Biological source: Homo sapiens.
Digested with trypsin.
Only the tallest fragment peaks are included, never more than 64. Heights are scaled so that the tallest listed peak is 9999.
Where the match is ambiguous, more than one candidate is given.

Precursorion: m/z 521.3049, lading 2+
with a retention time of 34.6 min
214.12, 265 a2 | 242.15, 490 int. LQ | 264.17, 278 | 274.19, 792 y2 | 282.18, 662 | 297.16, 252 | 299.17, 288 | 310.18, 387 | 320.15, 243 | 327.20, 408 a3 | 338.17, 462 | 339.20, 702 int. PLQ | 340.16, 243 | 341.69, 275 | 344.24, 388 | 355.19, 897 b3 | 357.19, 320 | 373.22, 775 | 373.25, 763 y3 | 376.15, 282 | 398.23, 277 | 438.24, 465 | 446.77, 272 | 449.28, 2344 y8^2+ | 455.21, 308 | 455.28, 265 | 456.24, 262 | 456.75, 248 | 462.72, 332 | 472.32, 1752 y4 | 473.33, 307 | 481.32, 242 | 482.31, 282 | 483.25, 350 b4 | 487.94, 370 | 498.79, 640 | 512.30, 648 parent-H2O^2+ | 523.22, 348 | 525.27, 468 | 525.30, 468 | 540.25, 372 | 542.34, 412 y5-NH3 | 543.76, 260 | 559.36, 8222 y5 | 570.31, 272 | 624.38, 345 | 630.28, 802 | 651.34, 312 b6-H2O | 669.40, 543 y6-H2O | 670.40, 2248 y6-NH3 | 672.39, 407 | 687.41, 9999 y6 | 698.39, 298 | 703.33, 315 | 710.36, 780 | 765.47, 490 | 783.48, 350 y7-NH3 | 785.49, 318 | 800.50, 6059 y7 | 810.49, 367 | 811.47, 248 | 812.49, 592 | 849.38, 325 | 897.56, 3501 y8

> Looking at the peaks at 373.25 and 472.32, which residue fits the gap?
Gap 99.07: valine (V), residue mass 99.07.

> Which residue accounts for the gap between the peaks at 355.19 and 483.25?
The gap is 128.06, which matches glutamine (Q), residue mass 128.06.

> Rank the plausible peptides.
(+57.02)-SPLQSVVVR, probability 85% / another sequence or form, probability 15%

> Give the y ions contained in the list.
y2, y3, y4, y5, y6, y7 and y8.